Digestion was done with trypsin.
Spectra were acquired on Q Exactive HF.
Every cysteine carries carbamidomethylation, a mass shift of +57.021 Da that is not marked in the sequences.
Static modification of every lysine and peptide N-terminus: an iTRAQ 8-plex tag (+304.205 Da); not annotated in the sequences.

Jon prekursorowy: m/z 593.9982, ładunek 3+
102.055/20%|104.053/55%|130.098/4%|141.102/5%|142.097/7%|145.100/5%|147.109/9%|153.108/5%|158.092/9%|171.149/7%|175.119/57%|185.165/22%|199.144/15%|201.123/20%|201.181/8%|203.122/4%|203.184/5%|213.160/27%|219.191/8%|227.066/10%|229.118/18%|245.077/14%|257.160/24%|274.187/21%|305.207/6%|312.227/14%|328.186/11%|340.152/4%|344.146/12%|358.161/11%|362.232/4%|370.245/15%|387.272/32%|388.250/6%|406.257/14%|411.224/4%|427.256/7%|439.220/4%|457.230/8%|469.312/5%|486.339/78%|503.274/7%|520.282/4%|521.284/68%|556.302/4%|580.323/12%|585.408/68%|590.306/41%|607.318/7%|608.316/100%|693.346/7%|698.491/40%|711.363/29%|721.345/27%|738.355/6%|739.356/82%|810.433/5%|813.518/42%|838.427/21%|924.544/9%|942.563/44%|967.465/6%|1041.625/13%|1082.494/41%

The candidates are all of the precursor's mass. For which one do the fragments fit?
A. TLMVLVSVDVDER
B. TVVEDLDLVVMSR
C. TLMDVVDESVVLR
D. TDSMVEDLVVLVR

D; TDSMVEDLVVLVR. Matched ions (b and y): 2 for A, 2 for B, 4 for C and 16 for D.

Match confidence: 0.99
What each peak is: [(102.055, "immonium E"), (104.053, "immonium M"), (158.092, "y1-NH3"), (171.149, "int(VV-CO)"), (175.119, "y1"), (185.165, "int(LV-CO)"), (199.144, "int(VV)"), (201.123, "int(VE-CO)"), (213.160, "int(LV)"), (227.066, "int(ED-H2O)"), (229.118, "int(VE)"), (245.077, "int(ED)"), (257.160, "y2-NH3"), (274.187, "y2"), (312.227, "int(LVV)"), (328.186, "int(DLV)"), (340.152, "int(EDL-H2O)"), (344.146, "int(VED)"), (358.161, "int(EDL)"), (370.245, "y3-NH3"), (387.272, "y3"), (406.257, "b1"), (427.256, "int(DLVV)"), (457.230, "int(VEDL)"), (469.312, "y4-NH3"), (486.339, "y4"), (503.274, "b2-H2O"), (521.284, "b2"), (580.323, "a3"), (585.408, "y5"), (590.306, "b3-H2O"), (608.316, "b3"), (698.491, "y6"), (711.363, "a4"), (721.345, "b4-H2O"), (739.356, "b4"), (810.433, "a5"), (813.518, "y7"), (838.427, "b5"), (924.544, "y8-H2O"), (942.563, "y8"), (967.465, "b6"), (1041.625, "y9"), (1082.494, "b7")]